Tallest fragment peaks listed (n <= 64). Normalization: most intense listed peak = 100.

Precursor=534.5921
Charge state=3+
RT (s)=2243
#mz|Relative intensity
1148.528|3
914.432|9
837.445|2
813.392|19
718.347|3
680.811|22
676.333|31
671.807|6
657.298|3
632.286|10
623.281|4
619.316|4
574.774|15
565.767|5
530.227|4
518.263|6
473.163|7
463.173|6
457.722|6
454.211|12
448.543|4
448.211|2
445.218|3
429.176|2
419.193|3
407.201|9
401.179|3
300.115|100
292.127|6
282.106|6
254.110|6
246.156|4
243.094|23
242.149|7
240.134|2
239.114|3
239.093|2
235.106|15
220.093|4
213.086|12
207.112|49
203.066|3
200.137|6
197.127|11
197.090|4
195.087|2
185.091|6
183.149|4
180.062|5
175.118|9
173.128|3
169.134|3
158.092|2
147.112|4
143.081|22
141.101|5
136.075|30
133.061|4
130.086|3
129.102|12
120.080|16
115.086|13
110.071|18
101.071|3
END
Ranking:
* AAVPDSFTHGTSQQR (99%)
Elemental formula: C67H104N22O24 | Monoisotopic mass: 1600.7594 Da | Precursor error: -3.1 ppm | Explained intensity: 57% | Bonds covered: 10 of 14 | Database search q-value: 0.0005 | Neutral mass: 1600.754 Da | Order taken from the database: S6-F7, S12-Q14
What each peak is: Q immonium 101.071 | H immonium 110.071 | a2 115.086 | F immonium 120.080 | b2 143.081 | y1-NH3 158.092 | y1 175.118 | b3 242.149 | PDS-H2O internal 282.106 | PDS internal 300.115 | y7 2+ 407.201 | y12 3+ 454.211 | y8 2+ 457.722 | y4 518.263 | y10-H2O 2+ 565.767 | y10 2+ 574.774 | y5 619.316 | y11-H2O 2+ 623.281 | y11 2+ 632.286 | y12-H2O 2+ 671.807 | y6 676.333 | y12 2+ 680.811 | y7 813.392 | y8 914.432 | y10 1148.528

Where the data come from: The protease here was trypsin. Setup: Q Exactive, HCD.